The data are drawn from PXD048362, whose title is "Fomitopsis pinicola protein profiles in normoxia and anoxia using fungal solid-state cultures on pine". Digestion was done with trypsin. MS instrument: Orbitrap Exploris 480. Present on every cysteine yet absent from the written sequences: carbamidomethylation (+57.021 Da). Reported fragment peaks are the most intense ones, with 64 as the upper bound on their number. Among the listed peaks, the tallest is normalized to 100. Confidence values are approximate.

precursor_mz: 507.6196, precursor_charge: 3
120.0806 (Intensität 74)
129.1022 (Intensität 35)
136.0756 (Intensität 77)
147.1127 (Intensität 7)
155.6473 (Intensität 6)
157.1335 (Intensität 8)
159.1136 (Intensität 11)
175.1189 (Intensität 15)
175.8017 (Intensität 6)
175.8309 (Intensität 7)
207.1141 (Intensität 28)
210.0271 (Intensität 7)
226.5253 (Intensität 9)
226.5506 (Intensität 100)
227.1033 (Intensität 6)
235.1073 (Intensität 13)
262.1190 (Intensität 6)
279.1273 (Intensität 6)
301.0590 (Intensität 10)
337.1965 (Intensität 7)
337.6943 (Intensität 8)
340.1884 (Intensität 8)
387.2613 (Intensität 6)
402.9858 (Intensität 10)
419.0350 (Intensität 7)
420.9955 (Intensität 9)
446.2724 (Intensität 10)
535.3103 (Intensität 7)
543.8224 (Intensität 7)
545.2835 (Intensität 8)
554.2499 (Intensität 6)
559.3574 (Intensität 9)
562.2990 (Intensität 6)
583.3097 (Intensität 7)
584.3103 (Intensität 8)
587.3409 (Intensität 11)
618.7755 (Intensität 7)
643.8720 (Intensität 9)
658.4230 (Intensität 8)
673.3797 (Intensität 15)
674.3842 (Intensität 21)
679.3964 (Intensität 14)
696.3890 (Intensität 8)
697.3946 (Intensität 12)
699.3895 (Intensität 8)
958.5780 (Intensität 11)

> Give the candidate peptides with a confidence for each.
#1 YALSQGDKVIATVR	almost certain

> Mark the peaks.
imm Y: 136.0756
y1: 175.1189
a2: 207.1141
b2: 235.1073
y4: 446.2724
y10-17^2: 535.3103
y10^2: 543.8224
y5: 559.3574
y11^2: 587.3409
y12^2: 643.8720
y6: 658.4230
y13^2: 679.3964
y9: 958.5780

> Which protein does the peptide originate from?
NAD(P)-binding protein (DAEQUDRAFT_717599, A0A165LQM5, Daedalea quercina), residues 25 to 38; it is shared, with other genes numbering 1.

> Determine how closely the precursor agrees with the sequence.
Computed m/z 507.6192, giving +0.7 ppm error.